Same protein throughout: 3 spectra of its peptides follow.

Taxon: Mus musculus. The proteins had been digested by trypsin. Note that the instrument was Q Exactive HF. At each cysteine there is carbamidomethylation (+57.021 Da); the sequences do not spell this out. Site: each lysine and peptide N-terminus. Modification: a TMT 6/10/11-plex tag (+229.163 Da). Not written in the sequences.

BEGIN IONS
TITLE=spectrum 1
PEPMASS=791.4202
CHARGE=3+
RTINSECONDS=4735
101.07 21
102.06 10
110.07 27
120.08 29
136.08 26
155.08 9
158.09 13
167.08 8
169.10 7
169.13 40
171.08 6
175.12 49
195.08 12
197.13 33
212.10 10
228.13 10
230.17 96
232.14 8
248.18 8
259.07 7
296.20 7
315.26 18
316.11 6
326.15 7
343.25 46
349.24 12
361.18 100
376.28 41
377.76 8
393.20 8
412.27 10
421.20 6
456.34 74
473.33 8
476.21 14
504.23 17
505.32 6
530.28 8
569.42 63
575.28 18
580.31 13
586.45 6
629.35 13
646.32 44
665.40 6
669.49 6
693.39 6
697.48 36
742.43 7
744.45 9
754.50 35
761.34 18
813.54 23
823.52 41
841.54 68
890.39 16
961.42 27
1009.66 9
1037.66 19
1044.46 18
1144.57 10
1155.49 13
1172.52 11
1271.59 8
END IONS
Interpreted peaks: immonium Q = 101.07, immonium E = 102.06, y1-NH3 = 158.09, int(PV-CO) = 169.13, y1 = 175.12, int(PV) = 197.13, int(VQ) = 228.13, whole tag = 230.17, int(PVV) = 296.20, a1 = 315.26, int(AED) = 316.11, b1 = 343.25, y3 = 361.18, b2 = 456.34, y4 = 476.21, b3 = 569.42, y5 = 575.28, y6 = 646.32, a4 = 669.49, b4 = 697.48, b5 = 754.50, y7 = 761.34, a6 = 813.54, b6-H2O = 823.52, b6 = 841.54, y8 = 890.39, y9 = 961.42, a8 = 1009.66, b8 = 1037.66, y10-CH4SO = 1044.46, y11-CH4SO = 1172.52, y12-CH4SO = 1271.59
Peptide: IILQGSPVVQM(+15.99)AEDAVDGER (confidence 0.99)

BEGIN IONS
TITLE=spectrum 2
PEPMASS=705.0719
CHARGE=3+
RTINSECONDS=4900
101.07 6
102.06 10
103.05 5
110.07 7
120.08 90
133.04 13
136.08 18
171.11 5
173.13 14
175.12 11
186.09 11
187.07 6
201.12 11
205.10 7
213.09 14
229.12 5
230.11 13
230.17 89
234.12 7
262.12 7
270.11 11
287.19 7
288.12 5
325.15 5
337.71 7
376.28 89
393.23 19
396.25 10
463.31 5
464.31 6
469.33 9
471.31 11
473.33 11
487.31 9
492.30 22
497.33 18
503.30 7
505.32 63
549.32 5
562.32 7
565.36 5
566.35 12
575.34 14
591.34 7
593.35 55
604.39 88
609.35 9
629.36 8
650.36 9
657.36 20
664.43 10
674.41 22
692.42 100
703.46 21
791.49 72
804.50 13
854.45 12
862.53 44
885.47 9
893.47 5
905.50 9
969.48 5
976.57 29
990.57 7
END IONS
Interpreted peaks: immonium E = 102.06, immonium F = 120.08, immonium Y = 136.08, int(VA) = 171.11, int(VT-CO) = 173.13, int(AN) = 186.09, int(GE) = 187.07, int(VT) = 201.12, int(FG) = 205.10, int(VE) = 229.12, whole tag = 230.17, int(NF-CO) = 234.12, int(NF) = 262.12, int(GET-H2O) = 270.11, int(GET) = 288.12, y1 = 376.28, b1 = 393.23, a2 = 464.31, y2-H2O = 487.31, b2 = 492.30, y2 = 505.32, a3 = 565.36, b3-H2O = 575.34, b3 = 593.35, y3 = 604.39, a4 = 664.43, b4-H2O = 674.41, b4 = 692.42, y4 = 703.46, b5 = 791.49, y5 = 804.50, b6 = 862.53, b7 = 976.57, y7 = 990.57
Peptide: YVTVVANFGETVVEK (confidence 0.99)

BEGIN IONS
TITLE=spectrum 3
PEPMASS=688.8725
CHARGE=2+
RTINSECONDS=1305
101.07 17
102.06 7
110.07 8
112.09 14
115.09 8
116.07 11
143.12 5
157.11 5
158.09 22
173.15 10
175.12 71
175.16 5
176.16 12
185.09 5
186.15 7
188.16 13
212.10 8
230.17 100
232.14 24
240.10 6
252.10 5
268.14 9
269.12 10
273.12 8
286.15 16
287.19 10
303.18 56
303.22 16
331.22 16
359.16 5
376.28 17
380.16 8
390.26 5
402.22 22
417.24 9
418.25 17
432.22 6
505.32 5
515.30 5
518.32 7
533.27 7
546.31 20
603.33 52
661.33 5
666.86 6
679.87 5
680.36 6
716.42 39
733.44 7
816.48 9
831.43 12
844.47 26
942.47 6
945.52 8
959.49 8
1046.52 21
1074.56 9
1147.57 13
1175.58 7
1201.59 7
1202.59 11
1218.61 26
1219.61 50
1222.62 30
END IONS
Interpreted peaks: immonium Q = 101.07, immonium E = 102.06, immonium R-NH3 = 112.09, y1-H2O = 157.11, y1-NH3 = 158.09, y1 = 175.12, whole tag = 230.17, int(SQG) = 273.12, y2-NH3 = 286.15, y2 = 303.18, a1 = 303.22, b1 = 331.22, int(QTE) = 359.16, a2 = 390.26, b2 = 418.25, y3 = 432.22, a3 = 518.32, y4 = 533.27, b3 = 546.31, b4 = 603.33, y5 = 661.33, prec-H2O(2+) = 679.87, prec-NH3(2+) = 680.36, b5 = 716.42, a6 = 816.48, y7 = 831.43, b6 = 844.47, y8-NH3 = 942.47, b7 = 945.52, y8 = 959.49, y9 = 1046.52, b8 = 1074.56
Peptide: TSQGLQTEQR (confidence 0.99)

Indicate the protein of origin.
Complement C3 (C3, P01027).